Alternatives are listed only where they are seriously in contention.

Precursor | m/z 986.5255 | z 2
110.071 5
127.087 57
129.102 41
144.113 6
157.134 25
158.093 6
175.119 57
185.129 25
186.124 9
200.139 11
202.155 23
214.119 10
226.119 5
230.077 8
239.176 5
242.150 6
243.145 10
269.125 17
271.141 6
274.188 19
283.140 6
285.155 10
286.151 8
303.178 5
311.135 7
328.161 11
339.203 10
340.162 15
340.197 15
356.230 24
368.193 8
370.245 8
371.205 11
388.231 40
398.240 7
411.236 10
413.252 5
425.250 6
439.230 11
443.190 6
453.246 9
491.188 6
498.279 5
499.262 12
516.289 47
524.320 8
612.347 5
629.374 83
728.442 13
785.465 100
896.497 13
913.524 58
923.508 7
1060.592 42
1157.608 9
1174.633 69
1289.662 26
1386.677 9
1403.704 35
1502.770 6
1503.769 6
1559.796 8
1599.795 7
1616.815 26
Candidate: [+43.0058]-IAKGGVNDNFQGVLQNVR, strong, 95%
Monoisotopic mass: 1971.0286 Da
Protein's organism: Homo sapiens
Neutral mass: 1971.036 Da
Order not shown by the fragments: I1-K3
Fragment ions:
129.102 → a1
158.093 → y1-NH3
175.119 → y1
186.124 → int. KG
200.139 → a2
214.119 → int. VN
230.077 → int. ND
242.150 → int. LQ
243.145 → int. KGG
271.141 → int. GVN
274.188 → y2
285.155 → int. QGV
328.161 → int. GGVN
339.203 → b3-NH3
356.230 → b3
371.205 → y3-NH3
388.231 → y3
398.240 → int. QGVL
413.252 → b4
443.190 → int. VNDN
453.246 → b5-NH3
491.188 → int. NDNF
498.279 → y4-H2O
499.262 → y4-NH3
516.289 → y4
612.347 → y5-NH3
629.374 → y5
728.442 → y6
785.465 → y7
896.497 → y8-NH3
913.524 → y8
1060.592 → y9
1157.608 → y10-NH3
1174.633 → y10
1289.662 → y11
1386.677 → y12-NH3
1403.704 → y12
1502.770 → y13
1503.769 → y13 13C
1559.796 → y14
1599.795 → y15-NH3
1616.815 → y15

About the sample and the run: Sampled organism(s): Homo sapiens. Sample conditions: clinical group: histologically normal; time: adult; material: platelets; extract: SDS-PAGE gel protein fractionation; method: gel fractionation, LTQ Orbitrap Velos; fraction: 36. The protease here was trypsin. Fragmentation: HCD.